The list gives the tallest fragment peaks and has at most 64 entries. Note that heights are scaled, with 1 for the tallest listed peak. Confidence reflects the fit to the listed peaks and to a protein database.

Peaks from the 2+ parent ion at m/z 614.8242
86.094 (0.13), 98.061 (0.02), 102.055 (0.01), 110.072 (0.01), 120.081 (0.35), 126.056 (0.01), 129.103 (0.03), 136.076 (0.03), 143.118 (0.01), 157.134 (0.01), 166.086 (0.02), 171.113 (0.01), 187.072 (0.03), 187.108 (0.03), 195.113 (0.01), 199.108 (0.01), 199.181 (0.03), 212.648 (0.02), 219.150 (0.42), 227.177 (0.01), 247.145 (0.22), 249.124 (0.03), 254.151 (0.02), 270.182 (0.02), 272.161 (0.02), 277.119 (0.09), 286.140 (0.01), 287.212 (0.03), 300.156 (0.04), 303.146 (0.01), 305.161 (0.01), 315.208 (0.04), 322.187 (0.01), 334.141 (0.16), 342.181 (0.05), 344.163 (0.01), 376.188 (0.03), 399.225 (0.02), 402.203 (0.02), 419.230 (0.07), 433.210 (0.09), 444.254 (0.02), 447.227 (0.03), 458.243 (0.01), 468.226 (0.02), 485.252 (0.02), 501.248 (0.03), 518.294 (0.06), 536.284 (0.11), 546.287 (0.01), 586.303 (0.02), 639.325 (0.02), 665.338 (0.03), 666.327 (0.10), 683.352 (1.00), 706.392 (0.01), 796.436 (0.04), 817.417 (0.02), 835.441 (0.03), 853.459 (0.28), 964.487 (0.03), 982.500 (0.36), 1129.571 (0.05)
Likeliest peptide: VFEGIPTYRF (0.99)
PTMs: none
Chemical formula: C60H85N13O15
Precursor mass error: +4.1 ppm
Explained intensity: 84%
Bonds covered: 9 of 9
Protein match: Scavenger receptor class B member 1 (SCARB1, Q8WTV0)
Residues: 292-301
Organism: Homo sapiens
Order taken from the database: none
Peak identities: Imm-L/I 86.094, Imm-E 102.055, Imm-F 120.081, Imm-Y 136.076, internal-GI-CO 143.118, y1 166.086, internal-GI 171.113, internal-EG 187.072, internal-PT 199.108, a2 219.150, b2 247.145, internal-FE-CO 249.124, internal-FE 277.119, internal-EGI 300.156, y2-NH3 305.161, y2 322.187, internal-FEG 334.141, y5++ 342.181, b3 376.188, b4 433.210, internal-FEGI 447.227, y3-NH3 468.226, y3 485.252, y4 586.303, y5-H2O 665.338, y5-NH3 666.327, y5 683.352, y6 796.436, y7-H2O 835.441, y7 853.459, y8-H2O 964.487, y8 982.500, y9 1129.571

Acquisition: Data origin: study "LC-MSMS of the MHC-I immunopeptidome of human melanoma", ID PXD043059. The material is from Homo sapiens. Conditions of this sample: extract: MHC class I immunoprecipitated peptides. The spectra come from peptides that were not subjected to protease digestion. Instrument | orbitrap.